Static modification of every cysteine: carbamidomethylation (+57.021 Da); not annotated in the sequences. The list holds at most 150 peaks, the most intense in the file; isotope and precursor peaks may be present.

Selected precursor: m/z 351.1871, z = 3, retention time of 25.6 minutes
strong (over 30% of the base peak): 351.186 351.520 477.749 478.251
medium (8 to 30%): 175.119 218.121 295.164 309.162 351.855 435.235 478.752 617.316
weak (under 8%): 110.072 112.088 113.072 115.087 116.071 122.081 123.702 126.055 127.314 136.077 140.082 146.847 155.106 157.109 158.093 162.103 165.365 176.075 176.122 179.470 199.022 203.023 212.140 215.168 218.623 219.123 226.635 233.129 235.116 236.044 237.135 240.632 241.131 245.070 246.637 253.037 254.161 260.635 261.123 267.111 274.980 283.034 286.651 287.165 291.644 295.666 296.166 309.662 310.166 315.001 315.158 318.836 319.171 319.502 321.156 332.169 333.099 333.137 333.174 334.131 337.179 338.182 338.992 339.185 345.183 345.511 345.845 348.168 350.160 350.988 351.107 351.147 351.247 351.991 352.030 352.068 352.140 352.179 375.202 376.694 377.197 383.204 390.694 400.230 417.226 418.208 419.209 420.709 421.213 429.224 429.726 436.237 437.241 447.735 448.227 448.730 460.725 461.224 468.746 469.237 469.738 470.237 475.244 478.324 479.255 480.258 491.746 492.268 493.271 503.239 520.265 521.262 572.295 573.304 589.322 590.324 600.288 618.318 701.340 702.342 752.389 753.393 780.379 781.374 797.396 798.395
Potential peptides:
1. PPREHPYR - 0.99
Calculated mass: 1050.5359 Da | Precursor mass error: +3.4 ppm | Bonds covered: 7 of 7 | Protein match: Glycerophosphodiester phosphodiesterase domain-containing protein 5 (GDPD5, Q8WTR4) | Residues: 362-369 | Protein's organism: Homo sapiens | Neutral mass: 1050.539 Da | Order taken from the database: none
Fragment annotation: H immonium at 110.072; R-NH3 immonium at 112.088; Y immonium at 136.077; y1-H2O at 157.109; y1-NH3 at 158.093; y1 at 175.119; y1 isotope at 176.122; y3²⁺ at 218.121; y3²⁺ isotope at 218.623; y3²⁺ 2nd isotope at 219.123; int. PY-CO at 233.129; b4²⁺ at 240.632; int. PR at 254.161; int. PY at 261.123; int. EH at 267.111; y4²⁺ at 286.651; b5²⁺ at 309.162; b5²⁺ isotope at 309.662; b5²⁺ 2nd isotope at 310.166; y7³⁺ at 318.836; y7³⁺ isotope at 319.171; y7³⁺ 2nd isotope at 319.502; y2-NH3 at 321.156; y2 at 338.182; y2 isotope at 339.185; parent-H2O³⁺ at 345.183; parent-NH3³⁺ at 345.511; parent-NH3³⁺ isotope at 345.845; parent³⁺ at 351.186; parent³⁺ isotope at 351.520; parent³⁺ 2nd isotope at 351.855; int. PRE at 383.204; y3-H2O at 417.226; y3-NH3 at 418.208; y3-NH3 isotope at 419.209; y6-NH3²⁺ at 420.709; y6-NH3²⁺ isotope at 421.213; y6²⁺ at 429.224; y6²⁺ isotope at 429.726; y3 at 435.235; y3 isotope at 436.237; y3 2nd isotope at 437.241; y7-H2O²⁺ at 468.746; y7-NH3²⁺ at 469.237; y7-NH3²⁺ isotope at 469.738; y7-NH3²⁺ 2nd isotope at 470.237; y7²⁺ at 477.749; y7²⁺ isotope at 478.251; y7²⁺ 2nd isotope at 478.752; y7²⁺ 3rd isotope at 479.255; b4 at 480.258; int. PREH at 520.265; y4 at 572.295; y4 isotope at 573.304; a5 at 589.322; a5 isotope at 590.324; b5-NH3 at 600.288; b5 at 617.316; b5 isotope at 618.318; y5 at 701.340; y5 isotope at 702.342; int. PREHPY at 780.379

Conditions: The sample analysed here came from Homo sapiens. Peptides were fragmented with HCD.